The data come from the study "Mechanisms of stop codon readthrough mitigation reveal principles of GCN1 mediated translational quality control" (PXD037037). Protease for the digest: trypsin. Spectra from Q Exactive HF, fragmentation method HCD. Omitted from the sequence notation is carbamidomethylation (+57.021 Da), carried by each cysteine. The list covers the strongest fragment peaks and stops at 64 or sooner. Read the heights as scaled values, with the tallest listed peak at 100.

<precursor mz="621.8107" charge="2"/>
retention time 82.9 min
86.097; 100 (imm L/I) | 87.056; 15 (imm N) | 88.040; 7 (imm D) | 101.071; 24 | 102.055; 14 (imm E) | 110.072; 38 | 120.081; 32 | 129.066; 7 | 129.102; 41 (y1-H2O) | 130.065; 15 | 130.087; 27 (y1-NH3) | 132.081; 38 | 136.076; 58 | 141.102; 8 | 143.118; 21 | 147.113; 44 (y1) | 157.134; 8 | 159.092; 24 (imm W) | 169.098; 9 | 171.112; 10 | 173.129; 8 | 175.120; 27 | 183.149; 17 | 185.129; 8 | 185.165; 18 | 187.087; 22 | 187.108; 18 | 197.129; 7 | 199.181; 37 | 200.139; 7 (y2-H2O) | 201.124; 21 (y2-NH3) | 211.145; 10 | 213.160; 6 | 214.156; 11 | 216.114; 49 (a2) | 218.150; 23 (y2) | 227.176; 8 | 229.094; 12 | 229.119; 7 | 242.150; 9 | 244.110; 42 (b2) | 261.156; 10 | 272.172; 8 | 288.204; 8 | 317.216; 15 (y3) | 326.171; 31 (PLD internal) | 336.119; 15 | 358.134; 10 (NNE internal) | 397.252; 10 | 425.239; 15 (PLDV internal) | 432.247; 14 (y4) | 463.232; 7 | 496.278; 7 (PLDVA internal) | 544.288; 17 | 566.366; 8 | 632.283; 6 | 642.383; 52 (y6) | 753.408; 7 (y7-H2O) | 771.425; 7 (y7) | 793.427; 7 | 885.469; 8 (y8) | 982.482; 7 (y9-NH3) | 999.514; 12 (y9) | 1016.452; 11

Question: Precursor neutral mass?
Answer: The m/z less the proton mass (1.00728), all multiplied by 2, is 1241.607 Da.

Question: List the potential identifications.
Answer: GWNNEPLDVAK (0.99)

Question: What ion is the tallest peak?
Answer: The identity of the m/z 86.097 peak is imm L/I: the immonium ion of leucine or isoleucine.